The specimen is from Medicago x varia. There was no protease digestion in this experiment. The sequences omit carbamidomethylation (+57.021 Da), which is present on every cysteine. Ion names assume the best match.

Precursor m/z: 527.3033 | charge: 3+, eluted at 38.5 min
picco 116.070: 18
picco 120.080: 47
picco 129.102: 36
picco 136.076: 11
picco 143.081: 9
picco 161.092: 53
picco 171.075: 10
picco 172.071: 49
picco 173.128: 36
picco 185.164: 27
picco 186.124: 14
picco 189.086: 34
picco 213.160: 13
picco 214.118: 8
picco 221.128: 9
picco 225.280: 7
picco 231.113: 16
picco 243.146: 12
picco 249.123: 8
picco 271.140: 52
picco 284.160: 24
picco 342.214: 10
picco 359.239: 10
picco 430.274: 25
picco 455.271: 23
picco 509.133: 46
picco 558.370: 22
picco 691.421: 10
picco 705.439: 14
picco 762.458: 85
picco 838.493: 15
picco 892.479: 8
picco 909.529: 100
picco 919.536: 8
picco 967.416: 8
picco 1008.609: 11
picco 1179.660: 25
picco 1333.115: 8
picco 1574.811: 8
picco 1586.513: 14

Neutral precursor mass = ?
It comes to 1578.888 Da, via (m/z − 1.00728) × 3.

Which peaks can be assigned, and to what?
[(359.24, "y3"), (430.27, "y4"), (558.37, "y5"), (705.44, "y6"), (762.46, "y7"), (909.53, "y8"), (455.27, "y8 2+"), (1179.66, "y11"), (189.09, "b2"), (342.21, "y3-NH3"), (171.08, "b2-H2O"), (284.16, "b3-H2O"), (161.09, "a2"), (172.07, "internal-GN"), (185.16, "internal-IV-CO"), (186.12, "internal-NV-CO"), (213.16, "internal-IV"), (214.12, "internal-NV"), (271.14, "internal-VGN"), (120.08, "F immonium")]

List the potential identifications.
TSIVGNVFGFKALRA
Confidence: very strong

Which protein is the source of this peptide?
Ribulose bisphosphate carboxylase large chain (rbcL, P04991, Medicago sativa), residues 118 to 132; the same sequence is also encoded elsewhere (other genes: 11).

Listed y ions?
y3, y4, y5, y6, y7, y8 and y11.

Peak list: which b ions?
b2.

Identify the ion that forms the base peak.
The peak at m/z 909.529 is y8: the last 8 residues (FGFKALRA), charge 1+.